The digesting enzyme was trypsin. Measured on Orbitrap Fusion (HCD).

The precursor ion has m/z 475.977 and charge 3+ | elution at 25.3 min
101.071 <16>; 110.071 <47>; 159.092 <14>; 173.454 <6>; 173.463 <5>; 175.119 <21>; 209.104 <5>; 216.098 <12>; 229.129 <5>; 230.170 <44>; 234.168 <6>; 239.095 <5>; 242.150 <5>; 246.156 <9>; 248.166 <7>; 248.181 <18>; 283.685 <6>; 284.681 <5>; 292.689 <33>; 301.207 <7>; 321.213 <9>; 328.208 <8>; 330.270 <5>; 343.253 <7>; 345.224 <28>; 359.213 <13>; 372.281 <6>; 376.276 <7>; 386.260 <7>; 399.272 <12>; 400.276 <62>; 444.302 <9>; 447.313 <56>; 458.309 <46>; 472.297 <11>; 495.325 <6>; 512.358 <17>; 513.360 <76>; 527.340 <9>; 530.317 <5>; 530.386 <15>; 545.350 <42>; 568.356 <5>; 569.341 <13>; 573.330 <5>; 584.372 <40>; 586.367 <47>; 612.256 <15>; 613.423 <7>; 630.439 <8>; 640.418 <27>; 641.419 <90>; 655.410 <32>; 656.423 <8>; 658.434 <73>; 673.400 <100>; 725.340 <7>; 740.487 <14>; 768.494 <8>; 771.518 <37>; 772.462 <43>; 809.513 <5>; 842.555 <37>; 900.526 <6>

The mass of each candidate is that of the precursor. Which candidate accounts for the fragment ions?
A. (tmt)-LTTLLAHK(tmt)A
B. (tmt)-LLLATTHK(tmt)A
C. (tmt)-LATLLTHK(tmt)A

A, which is (tmt)-LTTLLAHK(tmt)A. b and y ions matched in the spectrum: 12 for A, 5 for B and 5 for C.

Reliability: high, 99%
Fragment assignments: y2 at 447.313, y3 at 584.372, y3 2+ at 292.689, y4 at 655.410, y4 2+ at 328.208, y5 at 768.494, b1 at 343.253, b2 at 444.302, b3 at 545.350, b4 at 658.434, b5 at 771.518, b6 at 842.555, b3-H2O at 527.340, b4-H2O at 640.418, a4 at 630.439, imm. H at 110.071, intact tag at 230.170